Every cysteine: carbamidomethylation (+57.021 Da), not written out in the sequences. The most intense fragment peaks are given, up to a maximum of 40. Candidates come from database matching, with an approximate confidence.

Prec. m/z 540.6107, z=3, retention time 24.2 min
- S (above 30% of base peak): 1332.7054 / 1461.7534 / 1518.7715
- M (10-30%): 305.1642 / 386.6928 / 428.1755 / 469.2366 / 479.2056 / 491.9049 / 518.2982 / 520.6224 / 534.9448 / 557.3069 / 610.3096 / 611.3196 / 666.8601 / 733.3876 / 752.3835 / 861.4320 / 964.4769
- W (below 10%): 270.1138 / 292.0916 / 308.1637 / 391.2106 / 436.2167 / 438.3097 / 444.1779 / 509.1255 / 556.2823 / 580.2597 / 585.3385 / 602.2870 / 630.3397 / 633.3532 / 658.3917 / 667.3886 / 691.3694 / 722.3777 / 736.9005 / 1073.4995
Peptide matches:
#1 TGELTRTEVDELTR | highly likely, 90%
Modifications: none
Calculated mass: 1618.8162 Da
Mass error: -3.7 ppm
Cleavages seen: 6 of 13
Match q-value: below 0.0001
Protein: Uncharacterized protein YbeL (ybeL, P0AAU1)
Position in protein: 40-53
Observed mass: 1618.810 Da
Order not fixed by the main ion series: T5-T7, E8-D10, E11-R14
Interpreted peaks:
308.1637,y5-H2O 2+
436.2167,b8-NH3 2+
518.2982,y4
534.9448,p-NH3 3+
610.3096,y10 2+
666.8601,y11 2+
722.3777,y12-H2O 2+
861.4320,y7
1332.7054,y11
1461.7534,y12
1518.7715,y13

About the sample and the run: Species listed for the study: Saccharomyces cerevisiae and Escherichia coli str. K-12 substr. W3110. Recorded for this sample: extract: newly synthesised protein eluate (amino acid-blocked streptavidin beads). The peptides come from proteins digested with trypsin. The data come from Bruker Daltonics timsTOF series.